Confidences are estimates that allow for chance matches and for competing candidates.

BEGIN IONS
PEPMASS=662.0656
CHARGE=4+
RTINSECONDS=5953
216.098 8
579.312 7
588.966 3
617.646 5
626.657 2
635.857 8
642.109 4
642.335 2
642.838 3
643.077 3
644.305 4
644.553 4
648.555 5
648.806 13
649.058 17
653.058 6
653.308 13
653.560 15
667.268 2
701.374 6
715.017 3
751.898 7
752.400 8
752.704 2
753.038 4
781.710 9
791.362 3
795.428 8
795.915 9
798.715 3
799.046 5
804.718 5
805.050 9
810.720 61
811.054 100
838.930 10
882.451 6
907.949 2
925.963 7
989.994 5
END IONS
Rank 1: SQSSNYGASSSSTMIGFHVADSLRR (99%)
Modified residues: none; Elemental formula: C109H173N35O40S; Theoretical neutral mass: 2644.2300 Da; Mass error: +1.3 ppm; Explained intensity: 64%; Cleavages seen: 11 of 24; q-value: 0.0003; Organism: Mus musculus; Observed mass: 2644.233 Da; Order not fixed by the main ion series: S1-Q2, N5-Y6, G7-A8, G16-R25
Peak assignments: y23+++ iso1 = 811.05, y23+++ = 810.72, y15++ = 838.93, y22+++ = 781.71, y11++ = 635.86, y13++ iso1 = 752.40, b2 = 216.10, y13++ = 751.90, y10++ = 579.31, y17++ = 925.96, y12++ = 701.37, y16++ = 882.45, y19++ = 989.99, y17+++ = 617.65, y21+++ iso1 = 753.04, y21+++ = 752.70, b6 = 667.27

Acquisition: The sample was obtained from Mus musculus. Sample details: run type: fraction series; strain: C57BL/6; material: hippocampus; extract: synaptosome fraction; treatment: DSSO cross-linking; fraction: SCX fraction 17. Proteins were digested with trypsin. Note that the data were acquired on LTQ Orbitrap Elite with CID fragmentation.